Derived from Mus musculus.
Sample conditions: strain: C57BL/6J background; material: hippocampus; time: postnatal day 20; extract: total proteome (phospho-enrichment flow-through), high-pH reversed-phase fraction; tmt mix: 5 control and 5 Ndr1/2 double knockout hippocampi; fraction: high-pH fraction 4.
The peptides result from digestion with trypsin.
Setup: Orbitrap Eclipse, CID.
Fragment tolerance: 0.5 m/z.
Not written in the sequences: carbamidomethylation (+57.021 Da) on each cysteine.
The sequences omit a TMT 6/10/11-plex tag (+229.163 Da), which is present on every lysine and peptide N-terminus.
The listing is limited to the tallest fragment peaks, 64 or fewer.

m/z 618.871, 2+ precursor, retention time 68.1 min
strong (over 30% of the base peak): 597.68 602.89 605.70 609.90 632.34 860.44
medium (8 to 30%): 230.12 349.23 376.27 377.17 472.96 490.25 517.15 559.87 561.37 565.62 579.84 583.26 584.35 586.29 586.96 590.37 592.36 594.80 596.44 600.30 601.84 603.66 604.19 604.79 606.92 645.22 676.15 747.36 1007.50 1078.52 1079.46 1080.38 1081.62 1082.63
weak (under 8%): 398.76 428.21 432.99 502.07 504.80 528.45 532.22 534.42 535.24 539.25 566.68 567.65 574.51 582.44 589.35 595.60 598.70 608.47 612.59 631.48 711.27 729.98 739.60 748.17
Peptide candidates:
1. FIDAANK (prob. 75%)
2. FIAANDK (prob. 20%)
Ions assigned (first sequence):
376.27: y1
561.37: y3
632.34: y4
860.44: y6
377.17: b1
349.23: a1
490.25: y2 or b2
747.36: y5 or b5
609.90: p-H2O++